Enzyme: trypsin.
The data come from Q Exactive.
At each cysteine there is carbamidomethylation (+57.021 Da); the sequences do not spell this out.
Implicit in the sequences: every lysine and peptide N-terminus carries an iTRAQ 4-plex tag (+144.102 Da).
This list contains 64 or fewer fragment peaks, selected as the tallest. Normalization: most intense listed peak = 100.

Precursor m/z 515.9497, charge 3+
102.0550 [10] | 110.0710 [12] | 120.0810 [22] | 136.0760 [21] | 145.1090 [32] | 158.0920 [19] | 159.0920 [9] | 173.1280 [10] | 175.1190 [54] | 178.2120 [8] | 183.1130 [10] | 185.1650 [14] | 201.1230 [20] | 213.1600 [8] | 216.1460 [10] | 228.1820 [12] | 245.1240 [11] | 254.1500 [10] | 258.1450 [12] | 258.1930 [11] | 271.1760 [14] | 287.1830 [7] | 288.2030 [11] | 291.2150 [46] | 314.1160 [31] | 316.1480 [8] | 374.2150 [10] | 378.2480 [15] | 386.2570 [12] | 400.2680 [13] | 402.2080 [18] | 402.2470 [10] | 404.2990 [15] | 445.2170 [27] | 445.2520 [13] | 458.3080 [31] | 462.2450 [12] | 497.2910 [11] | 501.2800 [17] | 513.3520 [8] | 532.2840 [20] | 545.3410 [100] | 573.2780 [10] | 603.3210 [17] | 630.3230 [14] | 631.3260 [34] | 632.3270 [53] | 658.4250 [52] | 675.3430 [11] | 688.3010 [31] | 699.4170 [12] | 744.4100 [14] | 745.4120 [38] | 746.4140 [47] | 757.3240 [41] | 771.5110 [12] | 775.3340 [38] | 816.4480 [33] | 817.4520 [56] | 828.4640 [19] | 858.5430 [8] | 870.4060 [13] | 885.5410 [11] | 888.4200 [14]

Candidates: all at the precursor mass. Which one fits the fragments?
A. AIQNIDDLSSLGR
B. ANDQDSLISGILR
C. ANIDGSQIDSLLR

The peptide is ANDQDSLISGILR (B). Matching b and y ions: 2 for A, 14 for B and 3 for C.

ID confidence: 99%
Peak assignments: 175.1190 y1, 288.2030 y2, 458.3080 y4, 545.3410 y5, 658.4250 y6, 771.5110 y7, 386.2570 y7 2+, 858.5430 y8, 216.1460 b1, 445.2170 b3, 573.2780 b4, 688.3010 b5, 775.3340 b6, 888.4200 b7, 158.0920 y1-NH3, 271.1760 y2-NH3, 757.3240 b6-H2O, 870.4060 b7-H2O, 258.1450 internal-ISG, 316.1480 internal-DSL, 145.1090 intact tag